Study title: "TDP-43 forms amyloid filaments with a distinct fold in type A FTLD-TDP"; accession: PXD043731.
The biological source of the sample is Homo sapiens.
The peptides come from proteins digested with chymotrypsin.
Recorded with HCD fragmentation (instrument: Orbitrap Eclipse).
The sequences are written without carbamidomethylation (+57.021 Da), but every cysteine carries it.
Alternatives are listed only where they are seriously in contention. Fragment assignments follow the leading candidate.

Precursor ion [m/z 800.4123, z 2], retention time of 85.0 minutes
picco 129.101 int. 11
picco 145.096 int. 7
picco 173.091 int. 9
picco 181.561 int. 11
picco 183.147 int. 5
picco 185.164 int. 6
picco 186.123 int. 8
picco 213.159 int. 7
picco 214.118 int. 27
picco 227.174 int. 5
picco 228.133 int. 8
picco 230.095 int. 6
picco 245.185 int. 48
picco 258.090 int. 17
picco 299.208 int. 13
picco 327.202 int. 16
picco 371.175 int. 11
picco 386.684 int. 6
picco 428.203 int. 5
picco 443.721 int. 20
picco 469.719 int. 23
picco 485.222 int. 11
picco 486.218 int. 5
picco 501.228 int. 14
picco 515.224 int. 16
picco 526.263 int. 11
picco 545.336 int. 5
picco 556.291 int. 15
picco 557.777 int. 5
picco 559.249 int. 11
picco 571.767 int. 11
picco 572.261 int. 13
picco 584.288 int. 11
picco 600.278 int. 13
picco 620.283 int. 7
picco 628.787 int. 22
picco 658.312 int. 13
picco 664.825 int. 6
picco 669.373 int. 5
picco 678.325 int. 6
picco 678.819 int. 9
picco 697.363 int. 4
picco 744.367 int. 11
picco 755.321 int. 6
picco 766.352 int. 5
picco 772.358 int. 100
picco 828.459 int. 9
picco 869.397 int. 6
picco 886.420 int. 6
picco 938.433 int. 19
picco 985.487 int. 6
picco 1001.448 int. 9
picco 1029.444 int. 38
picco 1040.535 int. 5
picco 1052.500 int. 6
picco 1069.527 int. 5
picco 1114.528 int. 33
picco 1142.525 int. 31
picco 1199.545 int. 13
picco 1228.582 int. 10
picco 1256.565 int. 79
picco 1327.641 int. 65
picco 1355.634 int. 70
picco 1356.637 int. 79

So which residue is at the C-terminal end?
Leucine or isoleucine, L/I.

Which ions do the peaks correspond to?
y2 +IL: 245.185
y8: 828.459
b2 +TA: 173.091
b5 +DDR: 559.249
b6 +V: 658.312
b7 +N: 772.358
b7^2: 386.684
b8 +P: 869.397
b9 +C: 1029.444
b9^2: 515.224
b10 +I: 1142.525
b10^2: 571.767
b11 +G: 1199.545
b11^2: 600.278
b12 +G: 1256.565
b12^2: 628.787
b13 +V: 1355.634
b13^2: 678.325
y2-18: 227.174
b7-17: 755.321
b12-17^2: 620.283
a2: 145.096
a7: 744.367
a9: 1001.448
a10: 1114.528
a13: 1327.641
int. VI-28: 185.164
int. VN-28: 186.123
int. VI: 213.159
int. VN: 214.118
int. IGG: 228.133
int. PC-28: 230.095
int. PC: 258.090
int. IGGV: 327.202
int. PCI: 371.175
int. PCIGGV: 584.288
b13 M+1: 1356.637

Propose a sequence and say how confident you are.
TADDRVNPCIGGVIL
Assignment confidence: 99%

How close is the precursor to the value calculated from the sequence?
Theoretical m/z 800.4116; mass error +0.9 ppm.